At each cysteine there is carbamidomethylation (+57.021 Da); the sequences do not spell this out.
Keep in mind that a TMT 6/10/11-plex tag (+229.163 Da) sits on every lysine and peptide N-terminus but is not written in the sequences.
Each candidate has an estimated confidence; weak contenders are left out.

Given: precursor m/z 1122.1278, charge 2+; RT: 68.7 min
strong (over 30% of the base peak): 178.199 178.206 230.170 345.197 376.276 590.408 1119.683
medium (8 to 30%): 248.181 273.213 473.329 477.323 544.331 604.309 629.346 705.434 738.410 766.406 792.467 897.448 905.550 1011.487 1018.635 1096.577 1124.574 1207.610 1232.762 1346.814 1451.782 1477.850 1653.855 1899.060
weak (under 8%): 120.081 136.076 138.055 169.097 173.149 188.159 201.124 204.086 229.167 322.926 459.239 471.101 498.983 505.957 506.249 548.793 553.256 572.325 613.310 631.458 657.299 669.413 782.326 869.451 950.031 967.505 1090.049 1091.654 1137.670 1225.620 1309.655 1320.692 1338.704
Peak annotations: LS internal at 201.124; cleaved tag at 230.170; b1 at 345.197; y1 at 376.276; b3 at 459.239; y2 at 477.323; b8(2+) at 506.249; a4 at 544.331; b4 at 572.325; y3 at 590.408; b10-H2O(2+) at 604.309; b10(2+) at 613.310; b5 at 629.346; y4 at 705.434; a6 at 738.410; b6 at 766.406; y5 at 792.467; a7 at 869.451; b7 at 897.448; y6 at 905.550; y16(2+) at 950.031; b8 at 1011.487; y7 at 1018.635; a9 at 1096.577; y8 at 1119.683; b9 at 1124.574; b10-H2O at 1207.610; b10 at 1225.620; y9 at 1232.762; b11-H2O at 1320.692; b11 at 1338.704; y10 at 1346.814; b12 at 1451.782; y11 at 1477.850; b14 at 1653.855; y16 at 1899.060
Call: N[Deamidated]GGLGHMNITLLSDITK
Match probability: 0.99
Chemical formula: C92[13C]8H169N23[15N]2O30S | Backbone bonds with an ion: 15 of 16 | Measured neutral mass: 2242.241 Da

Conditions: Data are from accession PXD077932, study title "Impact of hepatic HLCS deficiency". Sample: Mus musculus. Conditions of this sample: run type: fraction series; material: liver; genotype: Hlcs floxed; time: 24 h fasted; tmt mix: eGFP-injected control and iCre-injected Hlcs liver knockout; fraction: 8. Protease for the digest: trypsin. Precursors were fragmented using HCD; instrument: Orbitrap Fusion Lumos.